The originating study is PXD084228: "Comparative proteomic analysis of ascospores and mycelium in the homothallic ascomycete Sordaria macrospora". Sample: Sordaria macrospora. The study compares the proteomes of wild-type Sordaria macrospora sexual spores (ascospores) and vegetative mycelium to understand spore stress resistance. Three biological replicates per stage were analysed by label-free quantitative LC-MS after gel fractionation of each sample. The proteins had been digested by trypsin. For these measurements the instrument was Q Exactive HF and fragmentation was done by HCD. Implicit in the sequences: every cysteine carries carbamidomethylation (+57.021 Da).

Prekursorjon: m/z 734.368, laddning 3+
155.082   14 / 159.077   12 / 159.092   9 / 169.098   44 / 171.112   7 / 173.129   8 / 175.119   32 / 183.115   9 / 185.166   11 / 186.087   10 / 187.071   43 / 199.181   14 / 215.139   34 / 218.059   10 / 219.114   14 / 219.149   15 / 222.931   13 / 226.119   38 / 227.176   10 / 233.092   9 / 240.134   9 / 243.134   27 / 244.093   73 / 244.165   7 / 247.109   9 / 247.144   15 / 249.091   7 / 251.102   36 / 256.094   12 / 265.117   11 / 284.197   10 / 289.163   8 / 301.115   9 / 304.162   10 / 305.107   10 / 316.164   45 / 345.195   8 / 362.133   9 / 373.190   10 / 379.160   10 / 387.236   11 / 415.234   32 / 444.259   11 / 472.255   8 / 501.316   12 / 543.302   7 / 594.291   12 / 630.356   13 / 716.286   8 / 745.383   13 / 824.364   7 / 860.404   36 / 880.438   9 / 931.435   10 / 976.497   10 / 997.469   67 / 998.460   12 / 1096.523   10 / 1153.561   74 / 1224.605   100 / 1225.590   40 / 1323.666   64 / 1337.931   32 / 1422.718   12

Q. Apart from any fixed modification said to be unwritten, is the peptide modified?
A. No modification to report.

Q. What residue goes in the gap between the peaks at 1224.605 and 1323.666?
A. With a residue mass of 99.068, valine (V) matches the gap of 99.061.

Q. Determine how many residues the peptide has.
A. The peptide has 21 residues.

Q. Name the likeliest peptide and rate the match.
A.
1) GADYGPAFVVAGVHDDEVINR	high, 90%

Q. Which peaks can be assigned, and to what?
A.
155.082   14 GP internal / 159.077   12 AD-CO internal / 159.092   9 n/a / 169.098   44 PA internal / 171.112   7 VA internal / 173.129   8 n/a / 175.119   32 y1 / 183.115   9 n/a / 185.166   11 n/a / 186.087   10 n/a / 187.071   43 AD internal / 199.181   14 n/a / 215.139   34 n/a / 218.059   10 n/a / 219.114   14 AF internal / 219.149   15 FV-CO internal / 222.931   13 n/a / 226.119   38 GPA internal / 227.176   10 n/a / 233.092   9 n/a / 240.134   9 n/a / 243.134   27 n/a / 244.093   73 b3 / 244.165   7 n/a / 247.109   9 n/a / 247.144   15 FV internal / 249.091   7 n/a / 251.102   36 n/a / 256.094   12 n/a / 265.117   11 n/a / 284.197   10 n/a / 289.163   8 y2 / 301.115   9 n/a / 304.162   10 n/a / 305.107   10 n/a / 316.164   45 PAF internal / 345.195   8 n/a / 362.133   9 n/a / 373.190   10 y6++ / 379.160   10 n/a / 387.236   11 n/a / 415.234   32 PAFV internal / 444.259   11 n/a / 472.255   8 n/a / 501.316   12 y4 / 543.302   7 n/a / 594.291   12 n/a / 630.356   13 y5 / 716.286   8 n/a / 745.383   13 y6 / 824.364   7 n/a / 860.404   36 y7 / 880.438   9 n/a / 931.435   10 n/a / 976.497   10 n/a / 997.469   67 y8 / 998.460   12 n/a / 1096.523   10 y9 / 1153.561   74 y10 / 1224.605   100 y11 / 1225.590   40 n/a / 1323.666   64 y12 / 1337.931   32 n/a / 1422.718   12 y13

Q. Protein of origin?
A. ethanolamine-phosphate cytidylyltransferase (SMACR_05597, A0A8S8ZIR5), residues 290 to 310.

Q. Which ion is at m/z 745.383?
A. m/z 745.383 is labelled y6, which refers to the last 6 residues (DEVINR), charge 1+.

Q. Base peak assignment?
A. Peak m/z 1224.605 -> y11: the last 11 residues (AGVHDDEVINR), charge 1+.

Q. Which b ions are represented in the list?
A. b3.